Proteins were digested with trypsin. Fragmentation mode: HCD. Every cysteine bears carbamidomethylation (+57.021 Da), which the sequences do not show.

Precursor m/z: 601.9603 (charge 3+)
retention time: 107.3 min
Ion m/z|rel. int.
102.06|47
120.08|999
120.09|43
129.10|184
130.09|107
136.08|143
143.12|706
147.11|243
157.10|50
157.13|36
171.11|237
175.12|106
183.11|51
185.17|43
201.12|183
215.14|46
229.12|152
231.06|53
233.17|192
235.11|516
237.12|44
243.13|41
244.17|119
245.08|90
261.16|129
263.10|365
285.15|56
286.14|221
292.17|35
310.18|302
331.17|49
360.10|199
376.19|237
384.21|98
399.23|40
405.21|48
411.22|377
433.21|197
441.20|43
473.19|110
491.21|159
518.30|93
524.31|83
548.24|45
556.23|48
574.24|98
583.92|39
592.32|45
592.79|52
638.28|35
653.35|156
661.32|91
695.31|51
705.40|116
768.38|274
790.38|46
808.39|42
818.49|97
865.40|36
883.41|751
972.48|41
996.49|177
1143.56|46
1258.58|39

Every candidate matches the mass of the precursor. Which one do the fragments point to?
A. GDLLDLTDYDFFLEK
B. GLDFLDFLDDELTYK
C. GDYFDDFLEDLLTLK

B fits best. How many b and y ions match? 3 for A, 15 for B and 1 for C.

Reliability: 99%
Assignments: imm. E at 102.06, imm. F at 120.08, y1-H2O at 129.10, y1-NH3 at 130.09, imm. Y at 136.08, a2 at 143.12, y1 at 147.11, b2 at 171.11, int. LD-CO at 201.12, int. LT at 215.14, int. LD at 229.12, int. DD at 231.06, int. FL-CO at 233.17, int. DF-CO at 235.11, int. EL at 243.13, int. DE at 245.08, int. FL at 261.16, int. DF at 263.10, b3 at 286.14, y2-H2O at 292.17, y2 at 310.18, int. DDE at 360.10, int. LDF at 376.19, a4 at 405.21, y3 at 411.22, b4 at 433.21, int. LDDE at 473.19, int. DFLD at 491.21, y4 at 524.31, y5 at 653.35, b6 at 661.32, y6 at 768.38, b7-H2O at 790.38, b7 at 808.39, y7-H2O at 865.40, y7 at 883.41, y8 at 996.49, y9 at 1143.56, y10 at 1258.58